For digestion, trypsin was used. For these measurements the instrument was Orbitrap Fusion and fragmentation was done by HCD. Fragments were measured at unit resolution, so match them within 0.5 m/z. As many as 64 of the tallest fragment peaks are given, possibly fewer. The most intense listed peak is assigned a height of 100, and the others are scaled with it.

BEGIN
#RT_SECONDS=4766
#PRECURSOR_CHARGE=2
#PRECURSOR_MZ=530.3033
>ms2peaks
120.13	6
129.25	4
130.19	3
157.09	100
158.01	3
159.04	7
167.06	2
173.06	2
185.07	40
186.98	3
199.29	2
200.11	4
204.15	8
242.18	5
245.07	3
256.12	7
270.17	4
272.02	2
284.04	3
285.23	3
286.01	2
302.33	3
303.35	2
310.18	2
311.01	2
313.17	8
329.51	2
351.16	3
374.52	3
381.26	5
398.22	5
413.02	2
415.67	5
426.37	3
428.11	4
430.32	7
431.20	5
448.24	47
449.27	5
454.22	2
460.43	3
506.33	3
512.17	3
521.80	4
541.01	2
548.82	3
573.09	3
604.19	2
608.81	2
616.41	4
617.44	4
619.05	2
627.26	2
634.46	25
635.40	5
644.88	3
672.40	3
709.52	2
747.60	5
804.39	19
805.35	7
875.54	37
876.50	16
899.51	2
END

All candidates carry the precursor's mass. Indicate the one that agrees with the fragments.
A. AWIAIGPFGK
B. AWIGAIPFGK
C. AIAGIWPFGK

Choice C, AIAGIWPFGK. Looking at matched b and y ions, we get 5 for A, 5 for B and 13 for C.

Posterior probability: 99%
Explained peaks: {"204.15": "y2+", "351.16": "y3+", "448.24": "y4+", "634.46": "y5+", "804.39": "y7+", "875.54": "y8+", "185.07": "b2+", "256.12": "b3+", "313.17": "b4+", "426.37": "b5+", "709.52": "b7+", "167.06": "b2-H2O+", "157.09": "a2+", "285.23": "a4+", "398.22": "a5+", "120.13": "imm. F", "159.04": "imm. W", "449.27": "y4+ iso1", "635.40": "y5+ iso1", "805.35": "y7+ iso1", "876.50": "y8+ iso1"}